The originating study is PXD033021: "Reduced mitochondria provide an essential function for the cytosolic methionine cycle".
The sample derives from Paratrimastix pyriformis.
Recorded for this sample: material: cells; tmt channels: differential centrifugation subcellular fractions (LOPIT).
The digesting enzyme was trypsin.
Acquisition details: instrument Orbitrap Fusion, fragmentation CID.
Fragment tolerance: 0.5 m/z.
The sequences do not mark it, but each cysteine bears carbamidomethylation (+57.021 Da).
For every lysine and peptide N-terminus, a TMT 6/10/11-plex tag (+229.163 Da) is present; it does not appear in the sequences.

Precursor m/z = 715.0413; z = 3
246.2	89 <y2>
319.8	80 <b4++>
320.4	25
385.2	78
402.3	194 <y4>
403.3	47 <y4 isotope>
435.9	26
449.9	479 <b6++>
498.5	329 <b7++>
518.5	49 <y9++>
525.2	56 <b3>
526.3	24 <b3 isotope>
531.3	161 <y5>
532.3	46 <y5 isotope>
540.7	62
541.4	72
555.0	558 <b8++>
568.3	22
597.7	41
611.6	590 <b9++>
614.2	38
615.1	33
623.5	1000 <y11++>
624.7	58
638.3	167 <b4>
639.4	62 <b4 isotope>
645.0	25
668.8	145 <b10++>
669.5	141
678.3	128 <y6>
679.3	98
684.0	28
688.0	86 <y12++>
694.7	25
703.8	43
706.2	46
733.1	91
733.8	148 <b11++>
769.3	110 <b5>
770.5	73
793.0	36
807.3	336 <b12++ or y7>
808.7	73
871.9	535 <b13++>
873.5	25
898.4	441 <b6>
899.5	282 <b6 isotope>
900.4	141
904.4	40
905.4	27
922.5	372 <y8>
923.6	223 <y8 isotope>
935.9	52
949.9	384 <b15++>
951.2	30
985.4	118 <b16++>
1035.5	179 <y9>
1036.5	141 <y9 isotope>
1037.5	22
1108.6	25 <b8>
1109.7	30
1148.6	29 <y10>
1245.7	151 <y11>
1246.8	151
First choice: HSALMEPILDEFEGVAR [secure]
Theoretical neutral mass: 2142.0982 Da; Precursor error: +1.8 ppm; Explained intensity: 82%; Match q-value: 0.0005; Protein match: Narbonolide/10-deoxymethynolide synthase PikA1 (PAPYR_8948, A0ABQ8U9J5); Taxon: Paratrimastix pyriformis; Order not shown by the fragments: H1-A3, G14-V15